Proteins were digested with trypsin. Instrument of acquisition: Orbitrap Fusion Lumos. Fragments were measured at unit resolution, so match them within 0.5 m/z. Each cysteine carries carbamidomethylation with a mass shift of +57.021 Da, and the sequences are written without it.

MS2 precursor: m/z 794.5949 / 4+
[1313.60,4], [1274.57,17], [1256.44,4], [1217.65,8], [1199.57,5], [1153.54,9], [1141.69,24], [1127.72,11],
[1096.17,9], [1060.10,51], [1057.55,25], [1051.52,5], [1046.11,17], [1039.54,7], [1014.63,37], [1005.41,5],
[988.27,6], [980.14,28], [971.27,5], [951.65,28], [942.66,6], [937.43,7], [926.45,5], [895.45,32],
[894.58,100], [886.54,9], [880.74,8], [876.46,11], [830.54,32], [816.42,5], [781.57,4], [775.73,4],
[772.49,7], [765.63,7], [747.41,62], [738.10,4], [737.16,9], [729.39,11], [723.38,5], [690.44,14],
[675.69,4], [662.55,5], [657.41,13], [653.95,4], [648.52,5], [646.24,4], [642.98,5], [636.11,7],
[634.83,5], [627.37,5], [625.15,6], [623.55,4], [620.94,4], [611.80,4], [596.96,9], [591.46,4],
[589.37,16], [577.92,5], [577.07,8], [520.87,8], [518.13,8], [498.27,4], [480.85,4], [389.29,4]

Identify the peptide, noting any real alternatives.
NRGHCFGPNICCGEELGCYFGTAETLR
How sure: 0.99

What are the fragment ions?
389.29  y3+
589.37  y5+
596.96  b15+++
625.15  b5+
657.41  b11++
690.44  y6+
729.39  y7-H2O+
747.41  y7+
772.49  b6+
830.54  b14++
876.46  y8-H2O+
894.58  y8+
895.45  y8+ 13C
926.45  b8+
951.65  b16++
980.14  b17++
1039.54  y9-H2O+
1057.55  y9+
1060.10  b18++
1141.69  b19++
1153.54  b10+
1199.57  y10-H2O+
1217.65  y10+
1274.57  y11+
1313.60  b11+

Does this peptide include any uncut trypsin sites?
1, located after R2.

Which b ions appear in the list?
b5, b6, b8, b10, b11, b14, b15, b16, b17, b18 and b19.